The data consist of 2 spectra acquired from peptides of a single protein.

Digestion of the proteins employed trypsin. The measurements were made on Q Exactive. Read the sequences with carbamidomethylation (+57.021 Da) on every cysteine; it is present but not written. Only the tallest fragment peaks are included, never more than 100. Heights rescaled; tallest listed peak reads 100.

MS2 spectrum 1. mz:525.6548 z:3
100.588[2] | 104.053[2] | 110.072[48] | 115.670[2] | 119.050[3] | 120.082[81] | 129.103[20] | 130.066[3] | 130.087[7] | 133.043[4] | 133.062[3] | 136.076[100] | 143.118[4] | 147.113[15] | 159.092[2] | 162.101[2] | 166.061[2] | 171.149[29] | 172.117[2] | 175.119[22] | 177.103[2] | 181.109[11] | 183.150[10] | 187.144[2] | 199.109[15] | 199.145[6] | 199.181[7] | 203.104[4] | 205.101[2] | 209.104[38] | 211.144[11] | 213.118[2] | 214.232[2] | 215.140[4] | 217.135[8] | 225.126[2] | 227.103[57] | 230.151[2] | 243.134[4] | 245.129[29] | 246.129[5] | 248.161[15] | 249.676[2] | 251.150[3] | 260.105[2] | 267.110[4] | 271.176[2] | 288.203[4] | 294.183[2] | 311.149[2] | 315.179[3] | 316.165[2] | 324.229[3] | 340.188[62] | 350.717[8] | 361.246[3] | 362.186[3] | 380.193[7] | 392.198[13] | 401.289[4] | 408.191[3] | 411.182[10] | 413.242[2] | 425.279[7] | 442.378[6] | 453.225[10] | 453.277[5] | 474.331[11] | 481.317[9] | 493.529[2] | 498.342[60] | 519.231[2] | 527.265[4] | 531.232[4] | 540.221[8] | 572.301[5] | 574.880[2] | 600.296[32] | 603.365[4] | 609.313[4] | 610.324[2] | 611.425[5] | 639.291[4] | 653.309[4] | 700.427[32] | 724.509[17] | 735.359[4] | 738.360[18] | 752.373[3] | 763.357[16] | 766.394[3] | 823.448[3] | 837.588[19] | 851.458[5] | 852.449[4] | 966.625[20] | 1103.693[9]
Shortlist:
- VVCLHEILIPLLR [99%]
Peaks accounted for:
110.072	imm. H
133.043	imm. C(cam)
171.149	a2+
175.119	y1+
199.145	b2+
249.676	y4++
271.176	y2-NH3+
288.203	y2+
324.229	internal LIP
380.193	internal LHE
401.289	y3+
411.182	internal CLH
481.317	y4-NH3+
498.342	y4+
540.221	internal CLHE
609.313	b5+
611.425	y5+
724.509	y6+
738.360	b6+
823.448	a7+
837.588	y7+
851.458	b7+
966.625	y8+
1103.693	y9+
Probable second peptide in the scan: HAPFFYLPELITK (3+, m/z 525.96): y1+ 147.113, b2+ 209.104, y2+ 248.161, y3+ 361.246, b4+ 453.225, y4+ 474.331, b5+ 600.296, y6+ 700.427, b6+ 763.357

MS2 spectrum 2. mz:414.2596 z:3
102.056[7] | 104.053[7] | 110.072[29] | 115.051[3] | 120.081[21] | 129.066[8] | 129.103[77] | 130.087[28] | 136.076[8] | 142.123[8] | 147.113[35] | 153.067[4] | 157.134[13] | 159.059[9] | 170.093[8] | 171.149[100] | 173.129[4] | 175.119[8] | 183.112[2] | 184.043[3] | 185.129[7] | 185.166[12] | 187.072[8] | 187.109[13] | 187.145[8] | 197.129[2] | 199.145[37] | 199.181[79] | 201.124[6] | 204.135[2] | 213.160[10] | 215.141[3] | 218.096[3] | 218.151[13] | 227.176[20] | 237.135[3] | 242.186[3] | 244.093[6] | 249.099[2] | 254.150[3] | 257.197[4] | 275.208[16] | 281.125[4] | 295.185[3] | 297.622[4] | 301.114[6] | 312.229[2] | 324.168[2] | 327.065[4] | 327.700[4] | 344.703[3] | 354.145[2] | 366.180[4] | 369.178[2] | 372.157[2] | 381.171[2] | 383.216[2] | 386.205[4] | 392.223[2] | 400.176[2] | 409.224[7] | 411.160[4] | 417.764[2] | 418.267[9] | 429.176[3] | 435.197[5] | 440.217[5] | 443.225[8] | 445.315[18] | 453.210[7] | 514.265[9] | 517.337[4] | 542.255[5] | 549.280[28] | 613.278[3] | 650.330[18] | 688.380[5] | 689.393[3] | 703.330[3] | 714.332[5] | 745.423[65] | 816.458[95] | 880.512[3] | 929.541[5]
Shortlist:
- VVLIAGGGEGLKK [99%]
Peaks accounted for:
102.056	imm. E
115.051	internal GG
129.066	internal AG
129.103	y1-H2O+
130.087	y1-NH3+
147.113	y1+
157.134	internal IA-CO
171.149	a2+
185.129	internal IA
185.166	internal VL-CO
187.072	internal GE
199.145	b2+
199.181	internal LI-CO
213.160	internal VL
227.176	internal LI
242.186	internal LK
244.093	internal GGE
257.197	y2-H2O+
275.208	y2+
301.114	internal GGGE
312.229	b3+
344.703	y7++
445.315	y4+
745.423	y8+
816.458	y9+
929.541	y10+

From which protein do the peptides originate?
Glycosyltransferase (FUT82_06645, A0A0B7GTH7, Treponema phagedenis).

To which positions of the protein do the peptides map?
VVCLHEILIPLLR (109-121), VVLIAGGGEGLKK (211-223).

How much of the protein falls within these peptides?
The peptides include 26 of the 377 residues of the protein (7%).